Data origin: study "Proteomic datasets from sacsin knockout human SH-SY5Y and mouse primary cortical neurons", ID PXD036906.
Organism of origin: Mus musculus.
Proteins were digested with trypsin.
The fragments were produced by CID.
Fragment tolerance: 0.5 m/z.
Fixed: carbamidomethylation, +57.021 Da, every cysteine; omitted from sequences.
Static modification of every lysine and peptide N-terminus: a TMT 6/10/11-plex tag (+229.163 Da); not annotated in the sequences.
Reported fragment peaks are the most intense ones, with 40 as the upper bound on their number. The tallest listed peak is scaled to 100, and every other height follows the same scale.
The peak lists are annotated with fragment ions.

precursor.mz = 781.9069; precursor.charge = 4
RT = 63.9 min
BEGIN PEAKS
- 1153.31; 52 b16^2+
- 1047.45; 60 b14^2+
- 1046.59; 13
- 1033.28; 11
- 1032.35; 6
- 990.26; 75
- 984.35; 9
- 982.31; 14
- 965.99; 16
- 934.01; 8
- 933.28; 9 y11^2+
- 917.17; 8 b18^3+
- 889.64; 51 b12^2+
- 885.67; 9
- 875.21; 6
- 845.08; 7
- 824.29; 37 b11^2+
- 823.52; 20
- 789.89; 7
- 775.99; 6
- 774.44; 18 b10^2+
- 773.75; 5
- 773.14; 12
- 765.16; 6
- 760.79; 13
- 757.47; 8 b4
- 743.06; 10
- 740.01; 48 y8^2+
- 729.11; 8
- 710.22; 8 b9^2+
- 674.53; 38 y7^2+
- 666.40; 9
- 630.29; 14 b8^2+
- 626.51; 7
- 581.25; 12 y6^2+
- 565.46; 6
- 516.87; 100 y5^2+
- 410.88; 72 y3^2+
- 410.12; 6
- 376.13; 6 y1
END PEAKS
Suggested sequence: LEREEIMECQVMWEPDSKK
Match confidence: confident
Modified residues: only the fixed ones
Formula: C127[13C]12H225N30[15N]3O41S3
Calculated mass: 3123.6011 Da
Share of listed intensity explained: 65%
Bond coverage: 10 of 18
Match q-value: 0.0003
Protein match: Acetoacetyl-CoA synthetase (Aacs, Q9D2R0)
Residues: 7-25
Protein's organism: Mus musculus
Precursor neutral mass: 3123.598 Da